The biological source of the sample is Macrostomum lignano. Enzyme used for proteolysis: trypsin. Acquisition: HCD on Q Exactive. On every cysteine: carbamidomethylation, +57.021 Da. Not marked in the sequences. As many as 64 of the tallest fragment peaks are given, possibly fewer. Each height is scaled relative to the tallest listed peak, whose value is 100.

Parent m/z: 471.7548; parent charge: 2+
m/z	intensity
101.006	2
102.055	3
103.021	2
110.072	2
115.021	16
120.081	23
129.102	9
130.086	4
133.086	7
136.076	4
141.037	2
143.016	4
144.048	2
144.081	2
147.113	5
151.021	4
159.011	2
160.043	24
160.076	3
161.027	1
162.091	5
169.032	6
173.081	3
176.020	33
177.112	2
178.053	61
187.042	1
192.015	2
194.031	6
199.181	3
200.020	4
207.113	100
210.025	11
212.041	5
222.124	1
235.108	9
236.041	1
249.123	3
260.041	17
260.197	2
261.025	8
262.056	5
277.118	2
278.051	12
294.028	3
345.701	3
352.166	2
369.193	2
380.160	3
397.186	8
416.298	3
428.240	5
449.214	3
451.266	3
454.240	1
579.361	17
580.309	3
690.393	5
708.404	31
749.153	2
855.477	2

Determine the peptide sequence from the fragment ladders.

The 2+ precursor at m/z 471.7548 corresponds to a neutral mass of 941.495 Da.

From the C-terminus, the y series, with water plus one proton (19.018) as its origin:
y1 147.113: +128.095 = K
y2 260.197: +113.084 = L/I
y3 416.298: +156.101 = R
y4 579.361: +163.063 = Y
y5 708.404: +129.043 = E
y6 855.477: +147.073 = F
From: last y ion; to: whole peptide (MH+); difference: 87.03 = S

Assigned peptide SFEYRLK, theoretical mass 941.497 Da. The steps do not tell L from I, so the letters chosen there are not shown by the ladders.

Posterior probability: 0.99
Peak annotations:
- immonium E, 102.055
- immonium F, 120.081
- y1-H2O, 129.102
- y1-NH3, 130.086
- immonium Y, 136.076
- y1, 147.113
- a2, 207.113
- b2, 235.108
- int FE-CO, 249.123
- y2, 260.197
- int FE, 277.118
- y5-H2O^2+, 345.701
- y3, 416.298
- y6^2+, 428.240
- int EYR, 449.214
- y4, 579.361
- y5-H2O, 690.393
- y5, 708.404
- y6, 855.477